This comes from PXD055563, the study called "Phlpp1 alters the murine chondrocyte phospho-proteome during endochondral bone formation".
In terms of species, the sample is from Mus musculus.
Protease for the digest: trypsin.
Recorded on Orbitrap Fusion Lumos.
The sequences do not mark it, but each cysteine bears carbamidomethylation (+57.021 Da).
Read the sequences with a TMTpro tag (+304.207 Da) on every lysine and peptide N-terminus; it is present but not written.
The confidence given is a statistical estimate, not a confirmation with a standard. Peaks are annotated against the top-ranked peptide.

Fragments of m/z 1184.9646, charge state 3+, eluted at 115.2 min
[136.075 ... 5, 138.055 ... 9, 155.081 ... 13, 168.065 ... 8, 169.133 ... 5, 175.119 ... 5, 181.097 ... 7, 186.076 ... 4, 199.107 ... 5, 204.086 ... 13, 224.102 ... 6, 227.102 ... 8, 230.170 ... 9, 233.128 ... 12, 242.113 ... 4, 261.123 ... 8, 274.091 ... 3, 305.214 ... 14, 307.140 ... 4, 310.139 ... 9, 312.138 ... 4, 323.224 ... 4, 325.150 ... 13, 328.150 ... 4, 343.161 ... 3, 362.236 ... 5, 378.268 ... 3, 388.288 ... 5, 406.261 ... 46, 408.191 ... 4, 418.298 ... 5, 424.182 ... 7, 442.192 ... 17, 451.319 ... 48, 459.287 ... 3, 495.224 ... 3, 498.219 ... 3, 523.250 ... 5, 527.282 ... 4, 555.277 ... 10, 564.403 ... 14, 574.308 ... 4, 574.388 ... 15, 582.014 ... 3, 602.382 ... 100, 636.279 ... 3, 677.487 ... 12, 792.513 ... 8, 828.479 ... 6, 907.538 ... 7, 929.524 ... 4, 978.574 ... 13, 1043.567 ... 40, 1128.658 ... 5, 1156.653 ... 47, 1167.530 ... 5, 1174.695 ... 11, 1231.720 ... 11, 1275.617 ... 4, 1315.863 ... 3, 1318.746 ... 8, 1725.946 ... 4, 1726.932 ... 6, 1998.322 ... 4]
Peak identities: 602.382: b3 | 451.319: y1 | 1156.653: b8 | 406.261: b1 | 1043.567: b7 | 442.192: int PETN | 574.388: a3 | 305.214: cleaved tag | 564.403: y2 | 155.081: int PG | 978.574: y6 | 677.487: y3 | 233.128: int PY-CO | 1231.720: y9 | 1174.695: y8 | 555.277: int PETNI | 310.139: int PET-H2O | 227.102: int PE | 261.123: int PY | 1318.746: y10 | 792.513: y4 | 907.538: y5 | 181.097: int TP-H2O | 224.102: int PGS-H2O | 828.479: b5 | 136.075: imm(Y) | 1128.658: a8 | 199.107: int TP | 328.150: int PET | 1725.946: y13 | 929.524: b6 | 408.191: int PYF | 242.113: int PGS | 343.161: int PGST | 378.268: a1 | 495.224: int PYFS | 498.219: int PVADD
Possible sequences:
1. TPVPETNIPGSTPTMPYFSGPVADDLIK, confident
Elemental formula: C149[13C]14H256N32[15N]4O49S; Calculated monoisotopic mass: 3551.8719 Da; Error: +0.0 ppm; Matched intensity: 79%; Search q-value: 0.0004; Source protein: Receptor-interacting serine/threonine-protein kinase 1 (Ripk1, Q60855); Taxon: Mus musculus; Precursor neutral mass: 3551.872 Da